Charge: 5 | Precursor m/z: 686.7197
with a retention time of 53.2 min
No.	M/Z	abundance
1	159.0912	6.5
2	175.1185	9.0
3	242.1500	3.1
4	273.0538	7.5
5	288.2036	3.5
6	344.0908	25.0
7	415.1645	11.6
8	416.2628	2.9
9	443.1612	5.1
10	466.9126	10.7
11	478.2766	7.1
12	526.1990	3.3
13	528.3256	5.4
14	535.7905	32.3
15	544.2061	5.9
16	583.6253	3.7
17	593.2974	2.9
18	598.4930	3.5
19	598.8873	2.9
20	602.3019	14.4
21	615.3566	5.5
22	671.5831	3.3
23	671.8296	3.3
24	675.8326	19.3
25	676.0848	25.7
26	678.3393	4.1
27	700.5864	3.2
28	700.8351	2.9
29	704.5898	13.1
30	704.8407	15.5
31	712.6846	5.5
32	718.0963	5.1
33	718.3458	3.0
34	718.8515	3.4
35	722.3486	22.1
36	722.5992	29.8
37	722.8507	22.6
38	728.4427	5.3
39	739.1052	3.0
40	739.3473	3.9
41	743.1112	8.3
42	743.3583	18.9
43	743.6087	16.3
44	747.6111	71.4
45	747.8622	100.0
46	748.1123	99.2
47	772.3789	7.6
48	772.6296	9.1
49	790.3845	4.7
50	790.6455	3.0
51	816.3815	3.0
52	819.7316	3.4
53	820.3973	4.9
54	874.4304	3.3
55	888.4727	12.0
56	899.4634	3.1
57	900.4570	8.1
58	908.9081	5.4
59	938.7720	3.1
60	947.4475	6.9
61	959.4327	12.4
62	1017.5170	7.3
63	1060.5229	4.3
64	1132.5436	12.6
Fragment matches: 175.1185 y1 +R, 288.2036 y2 +L, 478.2766 y7++, 535.7905 y8++ +D, 466.9126 y11+++ +GRD, 874.4304 y14++ +PHD, 712.6846 y17+++ +PQY, 819.7316 y20+++ +PHS, 273.0538 b2 +C[+39.9949]E, 344.0908 b3 +A, 443.1612 b4 +V, 544.2061 b5 +T, 947.4475 y15-NH3++, 526.1990 b5-H2O, 415.1645 a4, 159.0912 Imm-W
Rank 1: C[+39.9949]EAVTADSRPHSPQYPHDGRDDREVWPLR (tentative)
Measured neutral mass: 3428.562 Da

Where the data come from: Sampled organism(s): Homo sapiens. Sample conditions: material: retinal pigment epithelium, organelle-enriched fraction; clinical group: early AMD (Minnesota Grading System stage 2). The peptides result from digestion with trypsin. Instrument = Orbitrap Fusion Lumos.